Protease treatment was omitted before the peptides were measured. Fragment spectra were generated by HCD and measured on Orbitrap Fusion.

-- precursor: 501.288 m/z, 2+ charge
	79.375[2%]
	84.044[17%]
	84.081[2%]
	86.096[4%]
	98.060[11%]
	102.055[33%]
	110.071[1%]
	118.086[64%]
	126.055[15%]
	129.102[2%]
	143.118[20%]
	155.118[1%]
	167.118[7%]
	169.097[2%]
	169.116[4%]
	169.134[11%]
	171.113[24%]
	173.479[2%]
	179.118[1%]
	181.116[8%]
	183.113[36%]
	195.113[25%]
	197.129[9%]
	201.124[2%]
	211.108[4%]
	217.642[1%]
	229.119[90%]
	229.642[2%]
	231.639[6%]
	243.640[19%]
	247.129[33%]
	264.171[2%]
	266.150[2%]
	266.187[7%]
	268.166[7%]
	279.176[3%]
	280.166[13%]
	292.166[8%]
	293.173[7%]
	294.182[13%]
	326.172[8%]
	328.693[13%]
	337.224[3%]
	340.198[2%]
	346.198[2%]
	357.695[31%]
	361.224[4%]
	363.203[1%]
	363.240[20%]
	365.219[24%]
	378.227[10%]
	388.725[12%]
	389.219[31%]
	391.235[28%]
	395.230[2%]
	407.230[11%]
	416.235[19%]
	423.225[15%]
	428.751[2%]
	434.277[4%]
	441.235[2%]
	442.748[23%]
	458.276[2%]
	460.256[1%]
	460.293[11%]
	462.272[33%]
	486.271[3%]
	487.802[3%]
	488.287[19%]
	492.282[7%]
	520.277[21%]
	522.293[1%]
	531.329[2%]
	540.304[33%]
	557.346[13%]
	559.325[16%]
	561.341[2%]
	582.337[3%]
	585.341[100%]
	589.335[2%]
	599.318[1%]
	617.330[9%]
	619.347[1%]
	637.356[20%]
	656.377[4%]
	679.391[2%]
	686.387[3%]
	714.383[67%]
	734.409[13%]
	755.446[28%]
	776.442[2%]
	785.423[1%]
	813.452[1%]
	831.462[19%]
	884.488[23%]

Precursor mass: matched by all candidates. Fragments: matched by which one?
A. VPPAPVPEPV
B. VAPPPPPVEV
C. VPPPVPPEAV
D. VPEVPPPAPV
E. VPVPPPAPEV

B. Ion types: b and y; matched: 10 for A, 15 for B, 6 for C, 6 for D and 5 for E.

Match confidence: 99%
Ion assignments: [(84.044, "immonium E-H2O"), (102.055, "immonium E"), (118.086, "y1"), (143.118, "a2"), (171.113, "b2"), (229.119, "y2-H2O"), (247.129, "y2"), (266.150, "int. APP"), (268.166, "b3"), (292.166, "int. PPP"), (294.182, "int. PPV"), (326.172, "int. PVE"), (337.224, "a4"), (346.198, "y3"), (363.203, "int. APPP"), (365.219, "b4"), (389.219, "int. PPPP"), (391.235, "int. PPPV"), (423.225, "int. PPVE"), (434.277, "a5"), (462.272, "b5"), (486.271, "int. PPPPP"), (488.287, "int. PPPPV"), (492.282, "p-H2O++"), (520.277, "int. PPPVE"), (522.293, "y5-H2O"), (531.329, "a6"), (540.304, "y5"), (559.325, "b6"), (585.341, "int. PPPPPV"), (617.330, "int. PPPPVE"), (619.347, "y6-H2O"), (637.356, "y6"), (656.377, "b7"), (734.409, "y7"), (755.446, "b8"), (813.452, "y8-H2O"), (831.462, "y8"), (884.488, "b9")]